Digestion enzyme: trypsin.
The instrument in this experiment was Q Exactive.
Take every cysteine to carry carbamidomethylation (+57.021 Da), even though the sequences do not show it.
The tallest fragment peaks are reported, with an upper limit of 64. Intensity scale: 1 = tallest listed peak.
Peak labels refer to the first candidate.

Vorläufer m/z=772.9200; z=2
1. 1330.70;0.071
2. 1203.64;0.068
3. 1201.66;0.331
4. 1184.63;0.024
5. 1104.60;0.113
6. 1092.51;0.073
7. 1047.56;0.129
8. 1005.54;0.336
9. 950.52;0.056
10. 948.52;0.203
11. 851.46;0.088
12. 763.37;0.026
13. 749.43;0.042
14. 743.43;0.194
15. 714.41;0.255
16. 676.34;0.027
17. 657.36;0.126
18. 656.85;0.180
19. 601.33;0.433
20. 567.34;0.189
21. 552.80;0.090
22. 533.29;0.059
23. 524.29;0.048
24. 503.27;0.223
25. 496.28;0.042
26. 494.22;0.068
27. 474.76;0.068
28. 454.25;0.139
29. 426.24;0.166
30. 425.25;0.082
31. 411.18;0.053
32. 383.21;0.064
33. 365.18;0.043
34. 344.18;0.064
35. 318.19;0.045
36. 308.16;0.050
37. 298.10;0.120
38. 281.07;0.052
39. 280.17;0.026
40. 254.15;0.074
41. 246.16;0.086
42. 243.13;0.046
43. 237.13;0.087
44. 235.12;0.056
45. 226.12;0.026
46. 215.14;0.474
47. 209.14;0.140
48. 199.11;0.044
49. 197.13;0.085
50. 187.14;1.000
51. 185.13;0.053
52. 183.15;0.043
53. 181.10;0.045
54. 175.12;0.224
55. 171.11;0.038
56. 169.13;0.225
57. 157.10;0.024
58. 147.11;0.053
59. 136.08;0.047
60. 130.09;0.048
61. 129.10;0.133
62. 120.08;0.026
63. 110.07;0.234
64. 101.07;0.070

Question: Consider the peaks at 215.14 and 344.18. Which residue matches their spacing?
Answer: It works out to 129.04, which fits glutamate (E) (residue mass 129.04).

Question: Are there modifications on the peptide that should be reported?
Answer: No, there is none to report.

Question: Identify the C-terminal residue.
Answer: Arginine (R)

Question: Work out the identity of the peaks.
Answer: 187.14 is a2 | 215.14 is b2 | 601.33 is y11++ | 1005.54 is y9 | 1201.66 is y11 | 714.41 is y6 | 110.07 is immonium H | 175.12 is y1 | 503.27 is y9++ | 948.52 is y8 | 567.34 is y5 | 656.85 is y12-H2O++ | 426.24 is y7++ | 454.25 is y4 | 129.10 is int(VG-CO) | 1104.60 is y10 | 552.80 is y10++ | 851.46 is y7 | 246.16 is y2 | 197.13 is b2-H2O | 254.15 is int(PVG) | 1330.70 is y12 | 474.76 is y8++ | 344.18 is b3 | 383.21 is y3 | 235.12 is int(PH) | 185.13 is int(LA) | 243.13 is int(IE) | 120.08 is immonium F | 1184.63 is y11-NH3 | 157.10 is int(VG)

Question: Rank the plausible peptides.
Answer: TIEPVGPHFLAHAR (0.99)

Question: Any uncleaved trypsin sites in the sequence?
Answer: No site was missed.

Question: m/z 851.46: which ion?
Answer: m/z 851.46 is y7: the last 7 residues (HFLAHAR), charge 1+.